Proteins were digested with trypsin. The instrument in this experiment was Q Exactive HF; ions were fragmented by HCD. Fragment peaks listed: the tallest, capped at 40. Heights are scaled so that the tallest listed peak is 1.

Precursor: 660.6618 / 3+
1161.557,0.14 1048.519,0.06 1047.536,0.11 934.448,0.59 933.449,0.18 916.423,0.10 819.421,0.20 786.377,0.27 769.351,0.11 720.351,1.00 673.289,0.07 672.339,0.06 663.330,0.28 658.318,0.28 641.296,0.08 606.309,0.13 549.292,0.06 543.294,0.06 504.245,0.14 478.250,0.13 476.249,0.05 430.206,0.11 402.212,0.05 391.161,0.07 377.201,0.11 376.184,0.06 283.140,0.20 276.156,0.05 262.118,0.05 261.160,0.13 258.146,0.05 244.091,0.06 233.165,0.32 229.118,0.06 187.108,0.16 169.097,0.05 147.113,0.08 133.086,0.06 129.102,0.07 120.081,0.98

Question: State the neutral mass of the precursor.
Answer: 1978.964 Da, which is the difference m/z − 1.00728 multiplied by 3.

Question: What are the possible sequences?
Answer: LFGGEPANFLDVGGGATTEK
Estimated confidence: secure
Close rivals: none found

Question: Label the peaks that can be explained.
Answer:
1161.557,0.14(b11) 1048.519,0.06(?) 1047.536,0.11(y11) 934.448,0.59(y10) 933.449,0.18(b9) 916.423,0.10(b9-NH3) 819.421,0.20(y9) 786.377,0.27(b8) 769.351,0.11(b8-NH3) 720.351,1.00(y8) 673.289,0.07(?) 672.339,0.06(b7) 663.330,0.28(y7) 658.318,0.28(internal-PANFLD) 641.296,0.08(?) 606.309,0.13(y6) 549.292,0.06(y5) 543.294,0.06(internal-PANFL) 504.245,0.14(b5) 478.250,0.13(y4) 476.249,0.05(a5) 430.206,0.11(internal-PANF) 402.212,0.05(?) 391.161,0.07(internal-FGGE) 377.201,0.11(y3) 376.184,0.06(internal-FLD) 283.140,0.20(internal-PAN) 276.156,0.05(y2) 262.118,0.05(internal-NF) 261.160,0.13(b2) 258.146,0.05(y2-H2O) 244.091,0.06(internal-GGE) 233.165,0.32(a2) 229.118,0.06(internal-LD) 187.108,0.16(?) 169.097,0.05(internal-PA) 147.113,0.08(y1) 133.086,0.06(?) 129.102,0.07(y1-H2O) 120.081,0.98(immonium F)

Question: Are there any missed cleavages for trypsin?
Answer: Zero missed sites.

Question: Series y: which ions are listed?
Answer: y1, y2, y3, y4, y5, y6, y7, y8, y9, y10 and y11.